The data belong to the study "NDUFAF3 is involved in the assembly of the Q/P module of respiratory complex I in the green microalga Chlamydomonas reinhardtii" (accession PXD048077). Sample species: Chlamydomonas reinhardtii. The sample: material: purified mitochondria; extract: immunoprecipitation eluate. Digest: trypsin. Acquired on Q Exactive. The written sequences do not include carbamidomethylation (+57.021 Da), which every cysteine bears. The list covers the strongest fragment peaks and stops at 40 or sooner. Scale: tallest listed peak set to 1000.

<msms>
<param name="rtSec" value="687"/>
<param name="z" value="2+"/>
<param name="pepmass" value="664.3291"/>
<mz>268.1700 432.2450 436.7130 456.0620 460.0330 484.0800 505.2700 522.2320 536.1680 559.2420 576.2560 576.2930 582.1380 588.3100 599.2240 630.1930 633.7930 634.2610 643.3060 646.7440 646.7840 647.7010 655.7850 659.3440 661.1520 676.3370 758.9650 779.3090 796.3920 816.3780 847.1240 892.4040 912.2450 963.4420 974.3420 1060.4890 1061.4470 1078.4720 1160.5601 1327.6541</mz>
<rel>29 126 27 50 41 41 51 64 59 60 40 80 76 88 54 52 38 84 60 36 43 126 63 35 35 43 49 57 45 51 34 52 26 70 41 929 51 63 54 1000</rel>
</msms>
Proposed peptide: APVPADSNSGVGEK, 90%
PTMs: none | Elemental formula: C55H90N16O22 | Calculated monoisotopic mass: 1326.6416 Da | Precursor error: +1.6 ppm | Cleavages seen: 5 of 13 | Protein: Uncharacterized protein (CHLRE_02g077200v5, A0A2K3E093) | Residues: 216-229 | Neutral mass: 1326.644 Da | Residues the ladder does not order: A1-V3, D6-N8, S9-G10, V11-K14
Interpreted peaks:
268.1700	b3
432.2450	y4
522.2320	y11-NH3^2
576.2930	y6
892.4040	y9
963.4420	y10
1060.4890	y11
1327.6541	precursor